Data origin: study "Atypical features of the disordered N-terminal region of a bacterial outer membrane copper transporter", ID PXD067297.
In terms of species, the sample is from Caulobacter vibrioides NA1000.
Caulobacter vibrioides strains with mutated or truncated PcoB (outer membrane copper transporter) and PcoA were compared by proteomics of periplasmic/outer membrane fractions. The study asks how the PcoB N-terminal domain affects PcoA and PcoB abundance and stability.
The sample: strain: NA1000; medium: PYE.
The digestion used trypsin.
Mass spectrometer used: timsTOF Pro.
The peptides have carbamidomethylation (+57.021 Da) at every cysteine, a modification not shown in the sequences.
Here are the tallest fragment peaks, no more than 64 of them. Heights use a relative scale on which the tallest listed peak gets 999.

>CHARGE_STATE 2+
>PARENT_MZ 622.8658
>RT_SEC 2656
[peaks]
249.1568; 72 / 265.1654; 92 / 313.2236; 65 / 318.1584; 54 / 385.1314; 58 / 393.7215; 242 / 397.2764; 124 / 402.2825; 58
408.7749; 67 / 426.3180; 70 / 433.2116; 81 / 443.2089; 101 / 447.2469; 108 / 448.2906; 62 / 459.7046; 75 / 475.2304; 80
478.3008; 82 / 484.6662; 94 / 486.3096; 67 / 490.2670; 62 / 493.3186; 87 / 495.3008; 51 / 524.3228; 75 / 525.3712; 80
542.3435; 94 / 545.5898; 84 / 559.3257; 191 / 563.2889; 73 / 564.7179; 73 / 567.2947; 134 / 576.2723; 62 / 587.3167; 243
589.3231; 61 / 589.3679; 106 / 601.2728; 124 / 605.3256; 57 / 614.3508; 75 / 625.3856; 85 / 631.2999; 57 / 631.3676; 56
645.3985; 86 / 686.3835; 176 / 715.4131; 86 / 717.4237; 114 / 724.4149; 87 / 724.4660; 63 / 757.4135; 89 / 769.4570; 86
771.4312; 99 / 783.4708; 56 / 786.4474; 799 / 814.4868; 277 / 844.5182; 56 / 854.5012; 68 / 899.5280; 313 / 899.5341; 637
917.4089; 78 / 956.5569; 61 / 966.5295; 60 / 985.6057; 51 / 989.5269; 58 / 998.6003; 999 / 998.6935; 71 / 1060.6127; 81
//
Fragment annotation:
1060.6127 → y10
313.2236 → b3 +ALK
524.3228 → b6 +PGG
786.4474 → b8 +VY
393.7215 → b8^2+
899.5341 → b9 +L
998.6003 → b10 +V
614.3508 → precursor-NH3^2+
587.3167 → int PGGVYL
Suggested sequence: ALKPGGVYLVLD, probability 98%
Formula: C59H97N13O16
Theoretical neutral mass: 1243.7176 Da
Mass error: -0.5 ppm
Bond coverage: 6 of 11
Protein match: Methyltransferase (CCNA_01415, A0A0H3C813)
Position in protein: 181-192
Taxon: Caulobacter vibrioides
Termini: one end was not made by the enzyme
Order not shown by the fragments: A1-L2, P4-G6, V7-Y8, L11-D12